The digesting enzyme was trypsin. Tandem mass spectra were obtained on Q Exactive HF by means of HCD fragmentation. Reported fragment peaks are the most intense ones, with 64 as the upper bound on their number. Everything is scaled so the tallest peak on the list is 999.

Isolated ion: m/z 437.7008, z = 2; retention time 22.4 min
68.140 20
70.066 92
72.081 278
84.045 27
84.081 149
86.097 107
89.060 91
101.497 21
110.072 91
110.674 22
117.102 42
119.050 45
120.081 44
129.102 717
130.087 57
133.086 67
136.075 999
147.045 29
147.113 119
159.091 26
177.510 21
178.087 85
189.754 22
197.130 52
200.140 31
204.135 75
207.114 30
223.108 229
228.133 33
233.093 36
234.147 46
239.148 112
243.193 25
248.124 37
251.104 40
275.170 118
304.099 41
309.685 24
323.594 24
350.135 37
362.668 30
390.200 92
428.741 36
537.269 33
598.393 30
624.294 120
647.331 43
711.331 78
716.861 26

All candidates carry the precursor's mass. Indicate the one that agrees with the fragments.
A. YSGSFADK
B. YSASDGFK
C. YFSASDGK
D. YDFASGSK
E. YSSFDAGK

Option E.

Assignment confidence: 99%
Annotated peaks:
84.081	imm(K-NH3)
120.081	imm(F)
129.102	y1-H2O
130.087	y1-NH3
136.075	imm(Y)
147.113	y1
204.135	y2
223.108	a2
233.093	b2-H2O
251.104	b2
275.170	y3
350.135	internal SFD
390.200	y4
537.269	y5
624.294	y6
711.331	y7